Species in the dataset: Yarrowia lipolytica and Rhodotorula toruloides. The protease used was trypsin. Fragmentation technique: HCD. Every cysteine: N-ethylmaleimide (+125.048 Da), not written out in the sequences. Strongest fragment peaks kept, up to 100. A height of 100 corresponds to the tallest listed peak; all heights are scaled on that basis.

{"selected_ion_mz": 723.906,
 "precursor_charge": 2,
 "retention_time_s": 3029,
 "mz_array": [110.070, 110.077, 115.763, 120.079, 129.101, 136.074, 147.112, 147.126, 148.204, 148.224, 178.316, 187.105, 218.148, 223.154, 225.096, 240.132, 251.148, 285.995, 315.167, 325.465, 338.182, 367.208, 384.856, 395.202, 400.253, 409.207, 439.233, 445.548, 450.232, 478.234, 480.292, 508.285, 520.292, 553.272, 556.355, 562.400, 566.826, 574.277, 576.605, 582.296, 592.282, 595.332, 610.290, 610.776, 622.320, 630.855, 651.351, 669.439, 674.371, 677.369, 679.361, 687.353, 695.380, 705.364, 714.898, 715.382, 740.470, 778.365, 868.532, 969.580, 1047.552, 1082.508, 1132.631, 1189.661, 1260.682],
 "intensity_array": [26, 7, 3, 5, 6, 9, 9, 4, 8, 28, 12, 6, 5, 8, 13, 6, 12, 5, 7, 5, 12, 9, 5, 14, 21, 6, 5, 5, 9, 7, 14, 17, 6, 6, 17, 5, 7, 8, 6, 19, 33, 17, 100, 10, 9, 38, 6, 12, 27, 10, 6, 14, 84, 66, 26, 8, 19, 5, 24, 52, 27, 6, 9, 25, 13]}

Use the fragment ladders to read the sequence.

Precursor record: m/z 723.906 | charge 2+ | neutral mass 1445.797 Da.

Here is the y series, read from the C-terminus and starting from water plus a proton (19.018):
y1 147.112: +128.094 = K
y 400.253: +253.141 = possibly P + R (order not shown)
y 556.355: +156.102 = R
y 669.439: +113.084 = L/I
y 740.470: +71.031 = A
y 868.532: +128.062 = Q
y 969.580: +101.048 = T
y 1132.631: +163.051 = Y
y 1189.661: +57.030 = G
y 1260.682: +71.021 = A
Last y ion to MH+: 186.12 = a stretch that the mass alone does not identify

b ladder as read from the N-terminus, with a proton (1.007) as the base:
b 187.105: +186.098 = possibly W, or S + V (order not shown)
b 315.167: +128.062 = possibly Q, or A + G (order not shown)
b 478.234: +163.067 = Y
b 778.365: +300.131 = possibly H + Y, or N + W (order not shown)
b 1047.552: +269.187 = possibly L/I + R (order not shown)

Putting the steps together: <186.098>AGYTQALR<253.141>K. This is not a full sequence. I and L are not distinguished.

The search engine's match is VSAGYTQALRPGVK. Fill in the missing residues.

VS weighs 186.100, for the gap of 186.098.
PGV weighs 253.143, for the gap of 253.141.
Peptide mass: 1445.799 Da (calculated).

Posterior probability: 0.99
Fragment annotation: y9 (969.580), y12++ (630.855), y13++ (674.371), b10 (1047.552), precursor-H2O++ (714.898), y11 (1189.661), y8 (868.532), y4 (400.253), y7 (740.470), y11++ (595.332), y5 (556.355), y12 (1260.682), y6 (669.439), a5 (450.232), y10 (1132.631), y1 (147.112), imm(Y) (136.074), precursor-NH3++ (715.382), b5 (478.234), y10++ (566.826), b4 (315.167), b3-H2O (240.132), b2 (187.105), y1-H2O (129.101), b8 (778.365)